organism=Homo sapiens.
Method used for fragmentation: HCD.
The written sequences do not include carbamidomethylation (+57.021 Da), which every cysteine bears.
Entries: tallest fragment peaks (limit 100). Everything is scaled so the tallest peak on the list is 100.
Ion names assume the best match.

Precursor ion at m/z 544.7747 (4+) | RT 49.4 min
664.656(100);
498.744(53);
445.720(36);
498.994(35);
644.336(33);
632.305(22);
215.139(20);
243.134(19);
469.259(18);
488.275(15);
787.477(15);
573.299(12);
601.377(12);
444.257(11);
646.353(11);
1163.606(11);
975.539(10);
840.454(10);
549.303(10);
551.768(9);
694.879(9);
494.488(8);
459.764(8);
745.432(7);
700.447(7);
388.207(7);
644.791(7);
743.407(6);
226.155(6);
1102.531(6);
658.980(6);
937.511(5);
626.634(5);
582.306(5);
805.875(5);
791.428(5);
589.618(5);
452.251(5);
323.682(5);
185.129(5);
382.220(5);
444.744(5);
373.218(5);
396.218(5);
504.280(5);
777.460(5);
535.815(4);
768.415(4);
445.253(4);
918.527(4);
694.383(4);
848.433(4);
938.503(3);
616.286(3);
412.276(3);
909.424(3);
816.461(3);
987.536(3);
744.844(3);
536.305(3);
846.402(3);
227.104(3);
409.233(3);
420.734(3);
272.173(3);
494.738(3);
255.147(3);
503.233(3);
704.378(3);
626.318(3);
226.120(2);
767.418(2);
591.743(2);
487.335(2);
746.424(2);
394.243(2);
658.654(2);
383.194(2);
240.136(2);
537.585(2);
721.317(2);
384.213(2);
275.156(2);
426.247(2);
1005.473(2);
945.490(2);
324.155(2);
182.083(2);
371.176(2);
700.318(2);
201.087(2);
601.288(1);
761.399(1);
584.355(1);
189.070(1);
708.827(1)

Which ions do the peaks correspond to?
185.129 b2+, 382.220 internal PQR, 388.207 y6++, 445.720 y7++, 498.744 y17++++, 498.994 y17++++ isotope, 503.233 y8++, 504.280 y4+, 537.585 y14+++, 589.618 y15+++, 601.288 y5-H2O+, 616.286 y10++, 632.305 y16+++, 644.791 y11++, 664.656 y17+++, 708.827 y12++, 805.875 y14++

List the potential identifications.
1. ALPQRPPQGPEDDRDLSER (prob. 99%)